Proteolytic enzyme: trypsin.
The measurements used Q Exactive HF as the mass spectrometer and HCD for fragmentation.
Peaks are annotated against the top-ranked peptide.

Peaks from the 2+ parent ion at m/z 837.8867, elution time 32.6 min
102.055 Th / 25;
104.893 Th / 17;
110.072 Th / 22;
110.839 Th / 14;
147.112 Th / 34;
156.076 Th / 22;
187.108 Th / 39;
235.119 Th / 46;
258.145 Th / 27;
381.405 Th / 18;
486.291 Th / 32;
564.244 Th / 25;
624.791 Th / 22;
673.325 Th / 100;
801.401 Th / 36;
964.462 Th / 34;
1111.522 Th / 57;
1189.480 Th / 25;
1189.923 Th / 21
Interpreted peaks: imm(E) 102.055; imm(H) 110.072; y1+ 147.112; a2+ 187.108; int(PH) 235.119; y2-H2O+ 258.145; y4+ 486.291; b5+ 564.244; y10++ 624.791; y11++ 673.325; y7+ 801.401; y8+ 964.462; y9+ 1111.522; b10+ 1189.480
Sequence: DVDPHFYGEEPLEK
P(correct): 99%
Close rivals: none
Theoretical neutral mass: 1673.7573 Da
Mass error: +0.9 ppm
Matched intensity: 85%
Cleavages seen: 7 of 13
Stretches of unproven order: D1-D3, G8-E10, P11-E13